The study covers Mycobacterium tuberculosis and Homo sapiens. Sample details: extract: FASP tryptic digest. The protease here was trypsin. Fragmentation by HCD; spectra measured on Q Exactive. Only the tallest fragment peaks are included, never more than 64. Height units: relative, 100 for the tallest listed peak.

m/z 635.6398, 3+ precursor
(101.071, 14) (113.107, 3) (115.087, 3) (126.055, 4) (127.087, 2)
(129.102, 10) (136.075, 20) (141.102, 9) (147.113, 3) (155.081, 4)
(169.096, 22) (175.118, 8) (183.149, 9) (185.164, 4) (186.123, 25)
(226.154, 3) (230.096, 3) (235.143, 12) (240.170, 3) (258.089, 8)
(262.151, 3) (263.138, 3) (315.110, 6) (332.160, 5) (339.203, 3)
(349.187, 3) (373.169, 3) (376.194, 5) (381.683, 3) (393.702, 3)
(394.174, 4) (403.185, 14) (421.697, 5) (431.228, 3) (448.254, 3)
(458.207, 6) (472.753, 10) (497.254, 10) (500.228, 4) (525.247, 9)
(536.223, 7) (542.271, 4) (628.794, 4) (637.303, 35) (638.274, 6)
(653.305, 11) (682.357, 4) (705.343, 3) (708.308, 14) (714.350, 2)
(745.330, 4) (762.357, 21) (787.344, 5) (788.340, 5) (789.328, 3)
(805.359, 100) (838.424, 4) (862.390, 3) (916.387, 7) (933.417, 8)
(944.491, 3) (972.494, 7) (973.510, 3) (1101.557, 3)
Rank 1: VYK[Carbamidomethyl]PC[Carbamidomethyl]GPIQPATC[Carbamidomethyl]NSR (0.60); [Carbamidomethyl]-VYKPC[Carbamidomethyl]GPIQPATC[Carbamidomethyl]NSR (0.30)
The fragments leave the site open.
Protein match: Mucin-5B (MUC5B, Q9HC84)
Taxon: Homo sapiens
Measured neutral mass: 1903.898 Da
Annotation for the first candidate: 101.071 [imm(Q)] | 127.087 [internal GP-28] | 136.075 [imm(Y)] | 141.102 [internal PA-28] | 155.081 [internal GP] | 169.096 [internal PA] | 175.118 [y1] | 230.096 [internal PC[Carbamidomethyl]-28] | 235.143 [a2] | 258.089 [internal PC[Carbamidomethyl]] | 262.151 [y2] | 263.138 [b2] | 315.110 [internal PC[Carbamidomethyl]G] | 339.203 [internal PIQ] | 349.187 [internal YK[Carbamidomethyl]] | 373.169 [b6-17^2] | 376.194 [y3] | 381.683 [b6^2] | 394.174 [y7-18^2] | 403.185 [y7^2] | 421.697 [b7-17^2] | 431.228 [b3-17] | 448.254 [b3] | 458.207 [y8-18^2] | 500.228 [internal K[Carbamidomethyl]PC[Carbamidomethyl]G] | 525.247 [internal PC[Carbamidomethyl]GPI] | 536.223 [y4] | 542.271 [b9-17^2] | 653.305 [internal PC[Carbamidomethyl]GPIQ] | 705.343 [b5] | 708.308 [y6] | 745.330 [b6-17] | 762.357 [b6] | 787.344 [y7-18] | 788.340 [y7-17] | 805.359 [y7] | 916.387 [y8-17] | 933.417 [y8] | 972.494 [b8]